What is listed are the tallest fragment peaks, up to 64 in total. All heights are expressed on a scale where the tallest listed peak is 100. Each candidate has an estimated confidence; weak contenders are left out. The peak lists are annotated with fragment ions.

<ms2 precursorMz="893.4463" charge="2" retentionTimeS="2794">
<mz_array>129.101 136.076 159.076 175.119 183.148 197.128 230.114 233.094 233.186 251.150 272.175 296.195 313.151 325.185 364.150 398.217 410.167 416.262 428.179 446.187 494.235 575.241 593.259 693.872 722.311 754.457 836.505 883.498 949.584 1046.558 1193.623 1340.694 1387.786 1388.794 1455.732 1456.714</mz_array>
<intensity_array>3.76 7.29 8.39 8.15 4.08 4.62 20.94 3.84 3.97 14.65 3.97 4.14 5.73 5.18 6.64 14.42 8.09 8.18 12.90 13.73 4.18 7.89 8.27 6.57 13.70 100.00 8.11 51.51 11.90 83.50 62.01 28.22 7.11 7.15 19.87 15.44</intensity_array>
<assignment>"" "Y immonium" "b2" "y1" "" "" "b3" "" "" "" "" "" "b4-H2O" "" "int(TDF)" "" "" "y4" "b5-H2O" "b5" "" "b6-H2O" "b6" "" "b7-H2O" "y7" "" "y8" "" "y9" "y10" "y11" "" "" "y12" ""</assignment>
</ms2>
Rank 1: TGATDFFYEPIQGAIR (confidence 99%)
Precursor mass error: +2.6 ppm | Matched intensity: 78% | Bond coverage: 10 of 15 | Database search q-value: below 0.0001 | Protein match: Vacuolar protein sorting-associated protein 13A (NEZAVI_LOCUS14452, A0A9P0MTF8) | Protein positions: 2912-2927 | Precursor neutral mass: 1784.878 Da | Stretches of unproven order: T1-G2, P10-Q12, G13-I15

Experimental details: Biological source: Nezara viridula. Recorded for this sample: material: salivary glands; sex and stage: mature female; extract: soluble protein extract, trypsin digest. Enzyme used for proteolysis: trypsin. Instrument for these spectra: Q Exactive Plus.